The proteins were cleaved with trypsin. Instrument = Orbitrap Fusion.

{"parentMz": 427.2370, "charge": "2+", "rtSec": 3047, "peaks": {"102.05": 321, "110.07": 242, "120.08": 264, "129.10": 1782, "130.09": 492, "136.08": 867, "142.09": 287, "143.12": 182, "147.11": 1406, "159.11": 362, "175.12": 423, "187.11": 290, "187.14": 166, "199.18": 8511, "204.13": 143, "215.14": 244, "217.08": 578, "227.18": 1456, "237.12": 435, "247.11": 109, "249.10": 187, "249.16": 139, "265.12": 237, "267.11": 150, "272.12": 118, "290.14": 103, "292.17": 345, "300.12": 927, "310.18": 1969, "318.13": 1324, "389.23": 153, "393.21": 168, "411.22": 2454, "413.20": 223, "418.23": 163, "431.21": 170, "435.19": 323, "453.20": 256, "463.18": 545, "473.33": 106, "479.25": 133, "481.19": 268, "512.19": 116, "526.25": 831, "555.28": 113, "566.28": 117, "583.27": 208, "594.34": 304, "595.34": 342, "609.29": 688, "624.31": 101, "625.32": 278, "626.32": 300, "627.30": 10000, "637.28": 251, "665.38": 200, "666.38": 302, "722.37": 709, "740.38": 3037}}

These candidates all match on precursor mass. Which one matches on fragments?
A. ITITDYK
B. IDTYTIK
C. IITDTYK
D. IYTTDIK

Chosen: C (IITDTYK). Matching b and y ions: 5 for A, 2 for B, 7 for C and 3 for D.

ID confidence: 99%
Identified fragments: [(147.11, "y1"), (310.18, "y2"), (411.22, "y3"), (526.25, "y4"), (627.30, "y5"), (740.38, "y6"), (227.18, "b2"), (129.10, "y1-H2O"), (130.09, "y1-NH3"), (292.17, "y2-H2O"), (393.21, "y3-H2O"), (609.29, "y5-H2O"), (722.37, "y6-H2O"), (199.18, "a2"), (418.23, "precursor-H2O 2+"), (187.14, "IT-CO internal"), (215.14, "IT internal"), (217.08, "TD internal"), (237.12, "TY-CO internal"), (265.12, "TY internal"), (300.12, "TDT-H2O internal"), (318.13, "TDT internal"), (431.21, "ITDT internal"), (481.19, "TDTY internal"), (136.08, "Y immonium")]